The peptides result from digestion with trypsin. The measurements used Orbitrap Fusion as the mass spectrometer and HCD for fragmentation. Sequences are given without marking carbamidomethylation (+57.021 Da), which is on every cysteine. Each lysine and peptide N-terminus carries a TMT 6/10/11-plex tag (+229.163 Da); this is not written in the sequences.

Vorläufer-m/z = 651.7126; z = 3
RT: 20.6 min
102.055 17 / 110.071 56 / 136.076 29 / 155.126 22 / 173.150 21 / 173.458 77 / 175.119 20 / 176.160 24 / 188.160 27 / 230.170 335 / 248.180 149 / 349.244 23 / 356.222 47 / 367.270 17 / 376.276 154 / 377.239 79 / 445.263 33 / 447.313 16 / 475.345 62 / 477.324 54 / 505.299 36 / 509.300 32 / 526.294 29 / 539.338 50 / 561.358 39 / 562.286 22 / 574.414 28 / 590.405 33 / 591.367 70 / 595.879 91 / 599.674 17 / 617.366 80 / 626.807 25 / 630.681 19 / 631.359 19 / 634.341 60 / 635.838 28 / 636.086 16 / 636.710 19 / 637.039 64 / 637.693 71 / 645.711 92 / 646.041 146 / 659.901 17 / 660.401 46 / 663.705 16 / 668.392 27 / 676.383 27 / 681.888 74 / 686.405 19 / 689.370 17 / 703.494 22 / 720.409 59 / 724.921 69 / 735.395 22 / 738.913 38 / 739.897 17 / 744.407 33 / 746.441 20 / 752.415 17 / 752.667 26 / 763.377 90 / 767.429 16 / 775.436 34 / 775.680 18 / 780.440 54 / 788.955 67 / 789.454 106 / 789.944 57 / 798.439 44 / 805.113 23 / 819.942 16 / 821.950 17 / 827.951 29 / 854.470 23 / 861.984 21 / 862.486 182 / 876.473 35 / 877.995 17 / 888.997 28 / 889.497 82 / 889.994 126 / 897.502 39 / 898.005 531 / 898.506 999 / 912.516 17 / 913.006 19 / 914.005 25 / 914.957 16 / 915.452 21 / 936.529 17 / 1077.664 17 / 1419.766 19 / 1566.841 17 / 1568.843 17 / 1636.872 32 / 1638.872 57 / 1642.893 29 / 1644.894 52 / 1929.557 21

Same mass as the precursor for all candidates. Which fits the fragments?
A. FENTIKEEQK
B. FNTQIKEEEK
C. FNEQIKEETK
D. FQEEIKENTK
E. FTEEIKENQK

The answer is FQEEIKENTK, option D. b and y ions that find a matching peak: 3 for A, 7 for B, 6 for C, 18 for D and 4 for E.

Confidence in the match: high
Peak assignments:
ion	m/z
E immonium	102.055
tag ion	230.170
a1	349.244
y1	376.276
b1	377.239
y2	477.324
b2	505.299
y5 2+	539.338
y3	591.367
y6 2+	595.879
b6 2+	617.366
b3	634.341
precursor-H2O 3+	645.711
precursor-NH3 3+	646.041
y7 2+	660.401
b7 2+	681.888
y4	720.409
y8 2+	724.921
b8 2+	738.913
b4	763.377
y9 2+	788.955
y9 2+ isotope	789.454
b5	876.473
y5	1077.664